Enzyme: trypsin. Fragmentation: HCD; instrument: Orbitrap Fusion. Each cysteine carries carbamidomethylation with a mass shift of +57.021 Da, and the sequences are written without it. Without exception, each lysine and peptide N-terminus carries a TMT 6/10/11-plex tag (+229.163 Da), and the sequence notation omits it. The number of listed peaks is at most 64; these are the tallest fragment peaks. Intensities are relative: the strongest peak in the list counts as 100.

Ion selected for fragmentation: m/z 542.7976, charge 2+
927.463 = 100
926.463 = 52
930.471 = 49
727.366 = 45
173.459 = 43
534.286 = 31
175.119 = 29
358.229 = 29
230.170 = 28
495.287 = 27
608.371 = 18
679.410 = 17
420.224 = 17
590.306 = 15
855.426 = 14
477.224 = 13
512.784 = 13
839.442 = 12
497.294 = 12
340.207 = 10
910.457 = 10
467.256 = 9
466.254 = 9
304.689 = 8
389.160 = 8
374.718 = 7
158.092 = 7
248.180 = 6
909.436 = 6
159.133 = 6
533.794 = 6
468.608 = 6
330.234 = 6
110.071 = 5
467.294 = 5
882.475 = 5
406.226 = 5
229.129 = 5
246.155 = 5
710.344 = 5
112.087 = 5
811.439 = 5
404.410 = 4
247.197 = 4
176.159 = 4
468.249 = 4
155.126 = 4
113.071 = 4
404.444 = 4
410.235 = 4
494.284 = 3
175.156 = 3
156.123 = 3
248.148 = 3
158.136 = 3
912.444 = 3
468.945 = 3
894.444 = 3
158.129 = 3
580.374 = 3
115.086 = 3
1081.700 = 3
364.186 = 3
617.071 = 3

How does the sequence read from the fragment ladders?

The neutral mass of the precursor (m/z 542.7976, 2+) is 1083.581 Da.

y series, read from the C-terminus, starting from water plus a proton (19.018):
y1 175.119: +156.101 = R
y2 246.155: +71.036 = A
y4 477.224: +231.069 = possibly A + C(+57.02)
y5 590.306: +113.082 = L/I
y6 727.366: +137.060 = H
What remains between the final y ion and the whole peptide (MH+)? 357.22 = Q with the terminal +229.16

Beginning at a proton (1.007), read the b ions from the N-terminus:
b1 358.229: +357.222 = Q with the terminal +229.16
b2 495.287: +137.058 = H
b3 608.371: +113.084 = L/I
b4 679.410: +71.039 = A
b5 839.442: +160.032 = C(+57.02)
MH+ - H2O - last b ion: 227.14 = possibly A + R, or L/I + N, or Q + V

The matching sequence is QHLACAR, which has a calculated mass of 1083.581 Da. Caveat: nothing in these steps tells L from I.

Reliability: 99%
Peak identities:
- 110.071: imm H
- 112.087: imm R-17
- 158.092: y1-17
- 175.119: y1
- 229.129: y2-17
- 230.170: cleaved tag
- 246.155: y2
- 330.234: a1
- 340.207: b4^2
- 358.229: b1
- 364.186: y6^2
- 389.160: y3-17
- 420.224: b5^2
- 467.294: a2
- 477.224: y4
- 495.287: b2
- 533.794: prec-18^2
- 534.286: prec-17^2
- 580.374: a3
- 590.306: y5
- 608.371: b3
- 679.410: b4
- 710.344: y6-17
- 727.366: y6
- 811.439: a5
- 839.442: b5